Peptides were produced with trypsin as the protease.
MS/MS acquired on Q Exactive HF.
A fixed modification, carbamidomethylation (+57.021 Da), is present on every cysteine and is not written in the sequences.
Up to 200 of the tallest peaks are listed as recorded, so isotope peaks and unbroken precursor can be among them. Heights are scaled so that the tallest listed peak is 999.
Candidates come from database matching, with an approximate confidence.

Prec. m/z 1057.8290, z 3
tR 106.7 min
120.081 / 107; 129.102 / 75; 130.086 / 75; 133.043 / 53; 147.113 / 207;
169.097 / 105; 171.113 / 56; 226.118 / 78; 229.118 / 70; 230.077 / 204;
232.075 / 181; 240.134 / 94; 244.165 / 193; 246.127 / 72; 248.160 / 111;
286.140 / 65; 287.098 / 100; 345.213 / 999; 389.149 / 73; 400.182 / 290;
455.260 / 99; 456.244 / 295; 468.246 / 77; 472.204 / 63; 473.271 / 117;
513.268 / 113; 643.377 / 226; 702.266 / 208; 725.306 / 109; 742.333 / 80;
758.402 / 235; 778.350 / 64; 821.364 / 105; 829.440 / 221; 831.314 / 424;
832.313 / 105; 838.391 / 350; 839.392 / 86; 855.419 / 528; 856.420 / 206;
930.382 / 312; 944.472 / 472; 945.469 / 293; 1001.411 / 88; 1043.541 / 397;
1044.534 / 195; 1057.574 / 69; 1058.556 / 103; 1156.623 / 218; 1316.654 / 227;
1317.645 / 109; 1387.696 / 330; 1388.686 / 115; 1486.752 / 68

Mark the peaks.
| m/z | ion |
|---|---|
| 147.113 | y1 |
| 248.160 | y2 |
| 345.213 | y3 |
| 473.271 | y4 |
| 643.377 | y6 |
| 758.402 | y7 |
| 829.440 | y8 |
| 944.472 | y9 |
| 1043.541 | y10 |
| 1156.623 | y11 |
| 1316.654 | y12 |
| 1387.696 | y13 |
| 1486.752 | y14 |
| 230.077 | b2 |
| 287.098 | b3 |
| 400.182 | b4 |
| 513.268 | b5 |
| 742.333 | b7 |
| 855.419 | b8 |
| 129.102 | y1-18 |
| 130.086 | y1-17 |
| 455.260 | y4-18 |
| 456.244 | y4-17 |
| 725.306 | b7-17 |
| 838.391 | b8-17 |
| 171.113 | internal GL |
| 226.118 | internal PQ |
| 229.118 | internal ID |
| 232.075 | internal AC |
| 286.140 | internal DGL |
| 389.149 | internal CVE |
| 702.266 | internal PQGCCV |
| 133.043 | C(cam) immonium |
| 839.392 | b8-17 M+1 |
| 856.420 | b8 M+1 |
| 945.469 | y9 M+1 |

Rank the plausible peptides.
1) NDGLIDNLPQGCCVEVACLVDAN[Deamidated]GIQPTK (very strong, 99%)

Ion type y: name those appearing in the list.
y1, y2, y3, y4, y6, y7, y8, y9, y10, y11, y12, y13 and y14.

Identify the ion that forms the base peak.
Ion: y3. m/z: 345.213. Corresponds to the last 3 residues (PTK), charge 1+.